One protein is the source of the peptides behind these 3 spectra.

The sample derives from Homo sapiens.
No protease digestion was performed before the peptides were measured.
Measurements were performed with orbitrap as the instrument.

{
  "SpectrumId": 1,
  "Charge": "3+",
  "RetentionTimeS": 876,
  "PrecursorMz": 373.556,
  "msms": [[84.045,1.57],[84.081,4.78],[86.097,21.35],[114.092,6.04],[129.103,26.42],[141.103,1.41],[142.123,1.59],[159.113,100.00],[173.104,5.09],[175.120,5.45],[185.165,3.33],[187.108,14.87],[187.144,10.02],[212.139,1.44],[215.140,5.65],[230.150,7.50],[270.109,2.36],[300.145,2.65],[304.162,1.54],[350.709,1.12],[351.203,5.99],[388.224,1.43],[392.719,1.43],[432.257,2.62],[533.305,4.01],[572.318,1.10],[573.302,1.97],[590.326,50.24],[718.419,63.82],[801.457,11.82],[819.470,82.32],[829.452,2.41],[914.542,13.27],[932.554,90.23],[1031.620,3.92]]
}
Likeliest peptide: SVITKGTKER, 99%
Fragment ions: 84.045 = immonium E-H2O | 84.081 = immonium K-NH3 | 86.097 = immonium L/I | 159.113 = a2+ | 175.120 = y1+ | 187.108 = b2+ | 187.144 = int(IT-CO) | 212.139 = int(TK-H2O) | 215.140 = int(IT) | 230.150 = int(TK) | 304.162 = y2+ | 350.709 = y6-H2O++ | 351.203 = y6-NH3++ | 432.257 = y3+ | 533.305 = y4+ | 572.318 = y5-H2O+ | 573.302 = y5-NH3+ | 590.326 = y5+ | 718.419 = y6+ | 801.457 = y7-H2O+ | 819.470 = y7+ | 914.542 = y8-H2O+ | 932.554 = y8+ | 1031.620 = y9+

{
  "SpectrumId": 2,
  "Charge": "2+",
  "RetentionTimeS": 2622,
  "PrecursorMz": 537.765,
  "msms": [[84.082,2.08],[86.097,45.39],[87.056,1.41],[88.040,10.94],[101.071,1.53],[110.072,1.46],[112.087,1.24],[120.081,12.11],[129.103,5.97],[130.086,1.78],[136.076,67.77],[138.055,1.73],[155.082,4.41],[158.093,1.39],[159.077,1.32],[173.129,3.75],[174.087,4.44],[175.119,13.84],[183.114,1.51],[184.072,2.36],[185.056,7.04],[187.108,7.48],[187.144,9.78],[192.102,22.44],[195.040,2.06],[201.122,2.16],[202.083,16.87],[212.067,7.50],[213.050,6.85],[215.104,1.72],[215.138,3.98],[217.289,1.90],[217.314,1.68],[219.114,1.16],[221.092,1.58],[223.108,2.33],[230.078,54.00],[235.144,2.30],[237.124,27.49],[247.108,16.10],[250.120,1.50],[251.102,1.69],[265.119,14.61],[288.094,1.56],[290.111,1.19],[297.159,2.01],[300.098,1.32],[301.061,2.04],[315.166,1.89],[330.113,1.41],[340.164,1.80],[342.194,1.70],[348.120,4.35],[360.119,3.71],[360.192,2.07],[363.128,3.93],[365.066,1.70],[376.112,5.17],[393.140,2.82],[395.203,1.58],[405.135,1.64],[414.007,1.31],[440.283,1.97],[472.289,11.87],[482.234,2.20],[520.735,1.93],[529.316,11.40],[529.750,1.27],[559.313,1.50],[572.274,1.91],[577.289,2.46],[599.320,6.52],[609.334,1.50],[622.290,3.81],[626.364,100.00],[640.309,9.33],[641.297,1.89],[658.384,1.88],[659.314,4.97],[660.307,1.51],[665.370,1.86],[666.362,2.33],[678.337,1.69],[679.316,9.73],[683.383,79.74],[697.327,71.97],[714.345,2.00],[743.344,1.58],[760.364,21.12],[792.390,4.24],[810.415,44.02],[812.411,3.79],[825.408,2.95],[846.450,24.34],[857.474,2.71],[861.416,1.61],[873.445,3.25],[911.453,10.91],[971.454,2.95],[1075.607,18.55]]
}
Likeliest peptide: YTIGTGSYGR, 99%
Fragment ions: 86.097 = immonium L/I | 112.087 = immonium R-NH3 | 136.076 = immonium Y | 158.093 = y1-NH3+ | 175.119 = y1+ | 237.124 = a2+ | 247.108 = b2-H2O+ | 265.119 = b2+ | 340.164 = y7-H2O++ | 360.192 = b3-H2O+ | 395.203 = y3+ | 482.234 = y4+ | 622.290 = y6-H2O+ | 640.309 = y6+ | 679.316 = y7-H2O+ | 697.327 = y7+ | 792.390 = y8-H2O+ | 810.415 = y8+ | 911.453 = y9+

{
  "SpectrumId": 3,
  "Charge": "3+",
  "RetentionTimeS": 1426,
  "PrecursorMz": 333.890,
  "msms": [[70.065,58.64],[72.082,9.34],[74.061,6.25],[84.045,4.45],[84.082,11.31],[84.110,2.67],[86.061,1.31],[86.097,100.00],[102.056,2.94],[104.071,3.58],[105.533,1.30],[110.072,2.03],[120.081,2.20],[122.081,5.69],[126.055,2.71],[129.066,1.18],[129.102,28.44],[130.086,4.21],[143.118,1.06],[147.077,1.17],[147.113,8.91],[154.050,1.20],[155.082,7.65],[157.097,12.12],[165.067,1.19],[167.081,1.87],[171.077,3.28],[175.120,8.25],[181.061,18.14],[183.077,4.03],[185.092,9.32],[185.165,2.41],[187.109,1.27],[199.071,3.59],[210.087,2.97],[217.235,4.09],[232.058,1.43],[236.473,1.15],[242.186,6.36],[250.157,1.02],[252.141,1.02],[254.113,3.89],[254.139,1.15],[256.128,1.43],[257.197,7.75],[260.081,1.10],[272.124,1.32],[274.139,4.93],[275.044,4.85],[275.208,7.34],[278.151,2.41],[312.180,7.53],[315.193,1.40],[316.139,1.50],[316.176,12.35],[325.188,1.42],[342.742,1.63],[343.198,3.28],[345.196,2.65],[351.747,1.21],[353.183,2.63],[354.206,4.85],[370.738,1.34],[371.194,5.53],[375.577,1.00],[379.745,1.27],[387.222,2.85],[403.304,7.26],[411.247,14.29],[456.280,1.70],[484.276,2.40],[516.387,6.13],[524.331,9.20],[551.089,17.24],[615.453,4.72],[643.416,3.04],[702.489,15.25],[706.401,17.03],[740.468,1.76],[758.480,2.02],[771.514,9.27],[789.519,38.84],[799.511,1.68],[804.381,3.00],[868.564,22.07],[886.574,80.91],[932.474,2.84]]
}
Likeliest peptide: LPSSVIKKK, 99%
Fragment ions: 70.065 = immonium P | 72.082 = immonium V | 74.061 = y1++ | 84.082 = immonium K-NH3 | 86.097 = immonium L/I | 129.102 = y1-H2O+ | 130.086 = y1-NH3+ | 147.113 = y1+ | 157.097 = int(PS-CO) | 167.081 = int(PS-H2O) | 185.092 = int(PS) | 187.109 = int(SV) | 242.186 = int(IK) | 254.113 = int(PSS-H2O) | 256.128 = int(SSV-H2O) | 257.197 = y2-H2O+ | 272.124 = int(PSS) | 274.139 = int(SSV) | 275.208 = y2+ | 342.742 = y6-H2O++ | 351.747 = y6++ | 371.194 = int(PSSV) | 387.222 = int(SSVI) | 403.304 = y3+ | 456.280 = a5+ | 484.276 = b5+ | 516.387 = y4+ | 615.453 = y5+ | 702.489 = y6+ | 771.514 = y7-H2O+ | 789.519 = y7+ | 868.564 = y8-H2O+ | 886.574 = y8+

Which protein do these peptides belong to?
Serine/threonine-protein kinase Nek2 (NEK2, P51955).

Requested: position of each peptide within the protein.
YTIGTGSYGR (12-21), SVITKGTKER (96-105), LPSSVIKKK (375-383).

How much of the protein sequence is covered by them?
The sequence coverage is 29 of 445 residues, equal to 7%.